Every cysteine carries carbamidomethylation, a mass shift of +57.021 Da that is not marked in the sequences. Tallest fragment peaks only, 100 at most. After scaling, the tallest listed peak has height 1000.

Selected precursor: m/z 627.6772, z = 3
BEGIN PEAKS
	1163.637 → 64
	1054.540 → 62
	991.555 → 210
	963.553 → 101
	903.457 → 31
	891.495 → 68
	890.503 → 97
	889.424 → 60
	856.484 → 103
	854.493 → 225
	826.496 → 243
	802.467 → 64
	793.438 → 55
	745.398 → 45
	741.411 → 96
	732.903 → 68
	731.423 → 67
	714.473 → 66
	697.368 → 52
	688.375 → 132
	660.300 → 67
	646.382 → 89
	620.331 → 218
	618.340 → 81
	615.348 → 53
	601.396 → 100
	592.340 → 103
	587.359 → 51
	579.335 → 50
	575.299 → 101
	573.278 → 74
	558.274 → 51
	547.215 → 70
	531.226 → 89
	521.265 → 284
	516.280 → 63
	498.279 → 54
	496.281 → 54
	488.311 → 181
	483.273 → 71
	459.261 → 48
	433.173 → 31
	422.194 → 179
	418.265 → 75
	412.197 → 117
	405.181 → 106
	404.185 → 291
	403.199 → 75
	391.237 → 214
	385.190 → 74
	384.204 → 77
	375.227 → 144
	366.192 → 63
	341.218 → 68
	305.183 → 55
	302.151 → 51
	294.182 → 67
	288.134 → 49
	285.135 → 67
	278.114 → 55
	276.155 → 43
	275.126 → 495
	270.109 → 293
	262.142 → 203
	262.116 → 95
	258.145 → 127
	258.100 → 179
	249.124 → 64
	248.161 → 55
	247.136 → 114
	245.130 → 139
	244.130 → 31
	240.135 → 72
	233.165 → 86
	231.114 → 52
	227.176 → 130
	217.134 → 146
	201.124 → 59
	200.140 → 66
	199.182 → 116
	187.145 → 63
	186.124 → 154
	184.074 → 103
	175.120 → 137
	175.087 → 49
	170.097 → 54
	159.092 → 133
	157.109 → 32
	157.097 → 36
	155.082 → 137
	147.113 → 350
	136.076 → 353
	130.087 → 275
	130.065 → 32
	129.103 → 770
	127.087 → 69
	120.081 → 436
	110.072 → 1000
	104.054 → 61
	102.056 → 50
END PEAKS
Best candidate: RWPITSLHPFGTLVEK
Chance of being right: 90%
Could also be: none close
Mods: none; Precursor mass error: -11.2 ppm; Explained intensity: 41%; Cleavages seen: 9 of 15; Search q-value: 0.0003; Taxon: Neurospora crassa; Measured neutral mass: 1880.010 Da
Matched peaks:
m/z 147.113: y1
m/z 276.155: y2
m/z 375.227: y3
m/z 488.311: y4
m/z 646.382: y6
m/z 793.438: y7
m/z 890.503: y8
m/z 741.411: b6
m/z 854.493: b7
m/z 991.555: b8
m/z 496.281: b8++
m/z 618.340: b10++
m/z 697.368: b12++
m/z 129.103: y1-H2O
m/z 130.087: y1-NH3
m/z 258.145: y2-H2O
m/z 688.375: b12-H2O++
m/z 745.398: b13-NH3++
m/z 826.496: a7
m/z 963.553: a8
m/z 302.151: int(PFG)
m/z 403.199: int(PFGT)
m/z 102.056: E immonium
m/z 110.072: H immonium
m/z 120.081: F immonium
m/z 159.092: W immonium
Probably co-isolated: HHFVVPGDYNLILLDK [z=3] - y2 262.142, b2 275.126, b3 422.194, b4 521.265, y5 601.396, b5 620.331, y10 1163.637

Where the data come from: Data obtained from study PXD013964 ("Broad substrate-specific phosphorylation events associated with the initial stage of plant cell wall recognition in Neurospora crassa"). Sample from Neurospora crassa. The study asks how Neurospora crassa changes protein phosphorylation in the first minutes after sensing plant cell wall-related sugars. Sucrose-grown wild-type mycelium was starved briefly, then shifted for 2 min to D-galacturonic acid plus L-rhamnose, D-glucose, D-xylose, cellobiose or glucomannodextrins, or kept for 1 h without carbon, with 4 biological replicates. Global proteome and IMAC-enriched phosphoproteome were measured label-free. Sample conditions: strain: FGSC 2489; genotype: wild type; medium: Vogel's salts, pre-grown on 2% sucrose; treatment: D-xylose; dose: 2 mM; time: 2 minute. The protease used was trypsin. MS used: Q Exactive.